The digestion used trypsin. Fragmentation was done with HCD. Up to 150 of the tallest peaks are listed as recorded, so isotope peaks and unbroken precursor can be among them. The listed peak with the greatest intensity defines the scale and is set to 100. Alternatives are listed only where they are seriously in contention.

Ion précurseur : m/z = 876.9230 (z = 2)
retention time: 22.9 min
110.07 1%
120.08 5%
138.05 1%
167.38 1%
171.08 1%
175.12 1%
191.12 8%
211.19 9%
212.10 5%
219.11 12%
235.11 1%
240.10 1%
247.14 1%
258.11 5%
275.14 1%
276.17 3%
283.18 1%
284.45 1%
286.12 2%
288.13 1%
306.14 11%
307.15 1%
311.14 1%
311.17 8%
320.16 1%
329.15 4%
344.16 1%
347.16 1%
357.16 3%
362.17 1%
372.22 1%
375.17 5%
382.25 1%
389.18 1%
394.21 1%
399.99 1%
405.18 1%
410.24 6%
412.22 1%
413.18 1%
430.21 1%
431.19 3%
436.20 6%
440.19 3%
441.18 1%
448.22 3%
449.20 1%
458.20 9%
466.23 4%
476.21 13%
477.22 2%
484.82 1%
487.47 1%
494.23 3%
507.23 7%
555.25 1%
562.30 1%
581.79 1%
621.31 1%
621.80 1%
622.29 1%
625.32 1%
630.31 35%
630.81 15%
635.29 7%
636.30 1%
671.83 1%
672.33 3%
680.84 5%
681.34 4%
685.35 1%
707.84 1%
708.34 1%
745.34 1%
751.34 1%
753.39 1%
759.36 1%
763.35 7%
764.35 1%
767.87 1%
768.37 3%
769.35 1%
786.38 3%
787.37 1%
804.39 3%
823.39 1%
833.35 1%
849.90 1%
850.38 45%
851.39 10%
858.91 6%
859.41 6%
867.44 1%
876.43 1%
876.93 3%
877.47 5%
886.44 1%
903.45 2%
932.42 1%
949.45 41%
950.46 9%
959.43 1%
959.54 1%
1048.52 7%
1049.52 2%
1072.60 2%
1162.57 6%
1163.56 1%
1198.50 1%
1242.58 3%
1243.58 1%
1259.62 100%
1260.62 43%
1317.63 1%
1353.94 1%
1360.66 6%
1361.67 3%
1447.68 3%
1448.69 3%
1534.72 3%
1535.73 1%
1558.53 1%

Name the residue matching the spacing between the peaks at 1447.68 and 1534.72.
The gap comes to 87.04. The residue that fits is serine (S), residue mass 87.03.

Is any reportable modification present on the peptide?
Yes, the peptide has carbamidomethylation on C14.

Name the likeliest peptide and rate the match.
AFSSTPNVVSQQAC(cam)TR
Probability correct: 99%

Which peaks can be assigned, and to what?
1259.62 is y11, 850.38 is y7, 1260.62 is y11 M+1, 949.45 is y8, 630.31 is y11++, 630.81 is y11++ M+1, 476.21 is b5-H2O, 219.11 is b2, 306.14 is b3, 851.39 is y7 M+1, 950.46 is y8 M+1, 311.17 is PNV internal, 191.12 is a2, 763.35 is y6, 507.23 is y4, 635.29 is y5, 1048.52 is y9, 1162.57 is y10, 436.20 is y3, 1360.66 is y12, 410.24 is PNVV internal, 212.10 is PN internal, 120.08 is imm F, 680.84 is y12++, 375.17 is b4-H2O, 681.34 is y12++ M+1, 466.23 is a5, 1242.58 is y11-NH3, 494.23 is b5, 804.39 is b8, 1534.72 is y14, 276.17 is y2, 1447.68 is y13, 1361.67 is y12 M+1, 786.38 is b8-H2O, 876.93 is precursor++, 1448.69 is y13 M+1, 477.22 is b5-H2O M+1, 903.45 is b9, 1049.52 is y9 M+1, 671.83 is y12-H2O++, 175.12 is y1, 764.35 is y6 M+1, 288.13 is b3-H2O, 412.22 is TPNV internal, 621.31 is y11-H2O++, 767.87 is y14++, 636.30 is y5 M+1, 1317.63 is b13, 787.37 is b8-NH3, 833.35 is y7-NH3, 621.80 is y11-NH3++, 307.15 is b3 M+1, 235.11 is FS internal, 1163.56 is y10 M+1, 932.42 is y8-NH3, 1535.73 is y14 M+1, 745.34 is y6-H2O, 1243.58 is y11-NH3 M+1, 581.79 is y10++, 759.36 is y14-NH3++